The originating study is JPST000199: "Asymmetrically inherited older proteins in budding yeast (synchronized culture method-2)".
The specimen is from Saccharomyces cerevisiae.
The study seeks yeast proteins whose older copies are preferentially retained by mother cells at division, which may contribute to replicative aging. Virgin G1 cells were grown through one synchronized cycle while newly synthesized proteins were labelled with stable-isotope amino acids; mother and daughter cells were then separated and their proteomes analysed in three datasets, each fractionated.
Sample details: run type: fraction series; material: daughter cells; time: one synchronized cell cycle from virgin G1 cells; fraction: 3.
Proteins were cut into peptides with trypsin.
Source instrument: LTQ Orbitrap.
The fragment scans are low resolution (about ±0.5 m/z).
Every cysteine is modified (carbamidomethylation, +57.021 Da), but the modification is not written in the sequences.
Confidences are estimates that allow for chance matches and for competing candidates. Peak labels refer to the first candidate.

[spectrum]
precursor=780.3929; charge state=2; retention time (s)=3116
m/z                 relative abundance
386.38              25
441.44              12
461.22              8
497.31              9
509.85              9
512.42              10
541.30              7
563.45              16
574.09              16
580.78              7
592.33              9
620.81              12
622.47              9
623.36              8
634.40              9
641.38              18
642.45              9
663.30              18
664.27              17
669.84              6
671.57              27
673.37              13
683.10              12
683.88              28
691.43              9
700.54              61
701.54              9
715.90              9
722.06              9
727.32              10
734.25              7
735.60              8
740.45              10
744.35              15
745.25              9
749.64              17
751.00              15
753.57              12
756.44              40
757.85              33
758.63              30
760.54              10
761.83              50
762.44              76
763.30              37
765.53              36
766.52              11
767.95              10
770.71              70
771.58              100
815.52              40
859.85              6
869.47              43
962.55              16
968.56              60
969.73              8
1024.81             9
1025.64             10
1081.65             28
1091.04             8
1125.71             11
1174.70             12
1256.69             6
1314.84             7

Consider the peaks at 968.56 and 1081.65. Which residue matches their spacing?
The separation is 113.09, consistent with leucine or isoleucine (L/I) at residue mass 113.08.

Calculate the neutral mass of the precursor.
M = (m/z − 1.00728) × 2 = 1558.771 Da.

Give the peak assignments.
441.44 = y3 +HER | 512.42 = y4 +A | 641.38 = y5 +E | 756.44 = y6 +D | 869.47 = y7 +I | 968.56 = y8 +V | 1081.65 = y9 +I | 541.30 = y9(2+) | 634.40 = y11(2+) +SV | 715.90 = y12(2+) +Y | 592.33 = b5 | 691.43 = b6 +V | 1256.69 = b11 | 461.22 = b4-H2O | 673.37 = b6-H2O | 771.58 = precursor-H2O(2+) | 642.45 = y5 M+1 | 969.73 = y8 M+1

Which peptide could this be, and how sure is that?
EYSVIVIDEAHER [secure]

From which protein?
Probable ATP-dependent RNA helicase DHR2 (DHR2, P36009), residues 196 to 208.

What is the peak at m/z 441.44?
The identity of the m/z 441.44 peak is y3: the last 3 residues (HER), charge 1+.